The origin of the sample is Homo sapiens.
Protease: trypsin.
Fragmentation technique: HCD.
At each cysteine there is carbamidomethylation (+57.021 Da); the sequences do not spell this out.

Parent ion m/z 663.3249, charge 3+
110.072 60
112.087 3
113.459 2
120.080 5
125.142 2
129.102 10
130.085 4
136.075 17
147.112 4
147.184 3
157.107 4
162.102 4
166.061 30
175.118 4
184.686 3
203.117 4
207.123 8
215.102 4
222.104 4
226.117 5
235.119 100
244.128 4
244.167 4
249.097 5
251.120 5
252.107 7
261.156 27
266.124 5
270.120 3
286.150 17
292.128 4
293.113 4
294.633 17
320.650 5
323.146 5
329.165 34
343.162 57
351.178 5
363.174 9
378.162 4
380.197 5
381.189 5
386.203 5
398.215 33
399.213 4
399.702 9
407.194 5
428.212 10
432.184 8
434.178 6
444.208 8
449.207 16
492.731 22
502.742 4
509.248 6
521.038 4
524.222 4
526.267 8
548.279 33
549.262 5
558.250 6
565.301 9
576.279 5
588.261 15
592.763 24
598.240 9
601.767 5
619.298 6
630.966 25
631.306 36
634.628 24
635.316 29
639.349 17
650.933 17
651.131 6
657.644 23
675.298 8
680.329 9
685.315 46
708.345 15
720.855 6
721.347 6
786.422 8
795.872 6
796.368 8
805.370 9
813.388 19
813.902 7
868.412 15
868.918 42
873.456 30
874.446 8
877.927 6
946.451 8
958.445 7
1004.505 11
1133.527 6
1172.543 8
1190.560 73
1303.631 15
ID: PHQGQHIGEMSFLQHNK
Confidence in the match: firm, 99%
Chemical formula: C86H130N28O25S
Calculated monoisotopic mass: 1986.9483 Da
Cleavages seen: 15 of 16
Source protein: Vascular endothelial growth factor A, long form (VEGFA, P15692)
Protein positions: 291-307
Taxon: Homo sapiens
Measured neutral mass: 1986.953 Da
Labelled peaks:
110.07  immonium H
120.08  immonium F
129.10  y1-H2O+
130.09  y1-NH3+
147.11  y1+
207.12  a2+
235.12  b2+
244.13  y2-NH3+
252.11  int. HN
261.16  y2+
266.12  b5-NH3++
323.15  int. HQG
343.16  b6++
363.17  b3+
381.19  y3-NH3+
398.22  y3+
399.70  b7++
428.21  b8++
492.73  b9++
502.74  y8++
509.25  y4-NH3+
526.27  y4+
558.25  b10++
592.76  b11-H2O++
601.77  b11++
630.97  y16+++
631.31  y16+++ iso1
639.35  y5+
657.64  parent-NH3+++
675.30  b12++
685.32  b6+
720.86  y12++
786.42  y6+
795.87  b14++
796.37  b14++ iso1
813.39  y14++
868.41  y15-H2O++
868.92  y15-NH3++
873.46  y7+
1004.51  y8+
1133.53  y9+
1172.54  y10-H2O+
1190.56  y10+
1303.63  y11+